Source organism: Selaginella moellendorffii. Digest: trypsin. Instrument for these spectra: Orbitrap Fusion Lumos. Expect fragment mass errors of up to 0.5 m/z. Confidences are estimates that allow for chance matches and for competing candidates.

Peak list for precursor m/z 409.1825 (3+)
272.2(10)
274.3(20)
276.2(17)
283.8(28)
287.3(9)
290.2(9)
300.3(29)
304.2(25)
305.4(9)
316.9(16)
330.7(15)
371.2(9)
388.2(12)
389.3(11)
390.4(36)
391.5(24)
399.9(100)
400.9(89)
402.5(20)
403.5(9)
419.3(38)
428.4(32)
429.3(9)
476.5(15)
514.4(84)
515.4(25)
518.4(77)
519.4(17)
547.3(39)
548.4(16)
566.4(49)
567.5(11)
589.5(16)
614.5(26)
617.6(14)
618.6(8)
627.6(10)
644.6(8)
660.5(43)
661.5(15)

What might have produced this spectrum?
HDFM[Oxidation]IFEDR
Confidence: probable, 95%

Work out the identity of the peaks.
272.2 y2-H2O
274.3 b4++
283.8 y4++
290.2 y2
330.7 b5++
419.3 y3
547.3 b4
548.4 b4 isotope
566.4 y4
567.5 y4 isotope
660.5 b5
661.5 b5 isotope